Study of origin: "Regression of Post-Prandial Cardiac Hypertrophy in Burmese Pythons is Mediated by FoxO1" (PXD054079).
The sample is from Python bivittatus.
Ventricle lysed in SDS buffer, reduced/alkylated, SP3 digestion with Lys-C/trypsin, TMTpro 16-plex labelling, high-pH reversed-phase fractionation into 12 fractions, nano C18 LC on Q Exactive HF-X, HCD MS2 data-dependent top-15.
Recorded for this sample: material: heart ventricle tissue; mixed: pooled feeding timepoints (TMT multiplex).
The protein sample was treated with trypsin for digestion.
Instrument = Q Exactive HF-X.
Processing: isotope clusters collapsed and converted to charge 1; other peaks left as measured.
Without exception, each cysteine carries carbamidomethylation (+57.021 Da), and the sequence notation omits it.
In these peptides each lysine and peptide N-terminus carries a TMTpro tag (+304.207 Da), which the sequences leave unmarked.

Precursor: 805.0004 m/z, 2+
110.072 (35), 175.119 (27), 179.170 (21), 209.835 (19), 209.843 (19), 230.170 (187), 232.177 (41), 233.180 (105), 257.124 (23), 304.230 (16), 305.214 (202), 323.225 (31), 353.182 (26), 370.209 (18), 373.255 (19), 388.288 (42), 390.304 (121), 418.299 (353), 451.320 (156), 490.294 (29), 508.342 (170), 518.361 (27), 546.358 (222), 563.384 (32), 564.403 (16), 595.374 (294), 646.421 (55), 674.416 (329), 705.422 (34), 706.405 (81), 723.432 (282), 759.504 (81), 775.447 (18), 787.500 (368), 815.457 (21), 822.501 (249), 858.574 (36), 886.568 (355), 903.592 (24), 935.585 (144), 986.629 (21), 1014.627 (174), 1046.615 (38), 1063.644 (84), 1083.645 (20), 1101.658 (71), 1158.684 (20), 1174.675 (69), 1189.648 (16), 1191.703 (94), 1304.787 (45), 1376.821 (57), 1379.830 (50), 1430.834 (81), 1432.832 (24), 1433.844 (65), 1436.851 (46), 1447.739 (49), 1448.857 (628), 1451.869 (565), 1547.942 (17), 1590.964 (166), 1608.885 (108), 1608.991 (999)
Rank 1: LQQLVQSGK
Match confidence: almost certain
Modifications: only the fixed ones
Theoretical neutral mass: 1607.9856 Da
Mass error: +0.4 ppm
Explained intensity: 66%
From protein: Acyl-coenzyme A oxidase (ACOX2, A0A9F2NW75)
Location: 512-520
Residues the ladder does not order: none
Annotated peaks:
110.072 35 unassigned
175.119 27 unassigned
179.170 21 unassigned
209.835 19 unassigned
209.843 19 unassigned
230.170 187 unassigned
232.177 41 unassigned
233.180 105 unassigned
257.124 23 int(QQ)
304.230 16 unassigned
305.214 202 cleaved tag
323.225 31 unassigned
353.182 26 unassigned
370.209 18 int(QQL)
373.255 19 unassigned
388.288 42 unassigned
390.304 121 a1
418.299 353 b1
451.320 156 y1
490.294 29 unassigned
508.342 170 y2
518.361 27 a2
546.358 222 b2
563.384 32 unassigned
564.403 16 unassigned
595.374 294 y3
646.421 55 a3
674.416 329 b3
705.422 34 y4-H2O
706.405 81 y4-NH3
723.432 282 y4
759.504 81 a4
775.447 18 unassigned
787.500 368 b4
815.457 21 unassigned
822.501 249 y5
858.574 36 a5
886.568 355 b5
903.592 24 unassigned
935.585 144 y6
986.629 21 a6
1014.627 174 b6
1046.615 38 y7-NH3
1063.644 84 y7
1083.645 20 b7-H2O
1101.658 71 b7
1158.684 20 b8
1174.675 69 y8-NH3
1189.648 16 unassigned
1191.703 94 y8
1304.787 45 unassigned
1376.821 57 unassigned
1379.830 50 unassigned
1430.834 81 unassigned
1432.832 24 unassigned
1433.844 65 unassigned
1436.851 46 unassigned
1447.739 49 unassigned
1448.857 628 unassigned
1451.869 565 unassigned
1547.942 17 unassigned
1590.964 166 unassigned
1608.885 108 unassigned
1608.991 999 precursor